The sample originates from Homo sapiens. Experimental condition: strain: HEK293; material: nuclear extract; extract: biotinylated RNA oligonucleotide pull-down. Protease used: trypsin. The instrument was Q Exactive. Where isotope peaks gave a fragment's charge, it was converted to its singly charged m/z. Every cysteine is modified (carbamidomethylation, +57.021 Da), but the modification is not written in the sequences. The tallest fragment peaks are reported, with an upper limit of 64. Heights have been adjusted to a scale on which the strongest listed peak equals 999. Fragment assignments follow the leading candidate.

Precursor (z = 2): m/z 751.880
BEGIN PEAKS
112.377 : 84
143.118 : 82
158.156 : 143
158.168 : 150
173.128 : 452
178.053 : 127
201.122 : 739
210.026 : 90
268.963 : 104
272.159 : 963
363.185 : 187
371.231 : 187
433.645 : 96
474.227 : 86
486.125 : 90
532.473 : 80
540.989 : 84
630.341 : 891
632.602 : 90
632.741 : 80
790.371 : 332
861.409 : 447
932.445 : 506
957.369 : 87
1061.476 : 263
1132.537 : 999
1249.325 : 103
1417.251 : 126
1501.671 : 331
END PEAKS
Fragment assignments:
363.185 y3 +TDK
630.341 y6 +PGI
790.371 y7 +C
861.409 y8 +A
932.445 y9 +A
201.122 b2 +SI
272.159 b3 +A
371.231 b4 +V
173.128 a2
Possible identities:
- SIAVAEAACPGITDK: 99%
Molecular formula: C63H107N17O23S
Calculated mass: 1501.7446 Da
Protein: Serine/threonine-protein kinase 26 (STK26, Q9P289)
Residues: 384-398
Taxon: Homo sapiens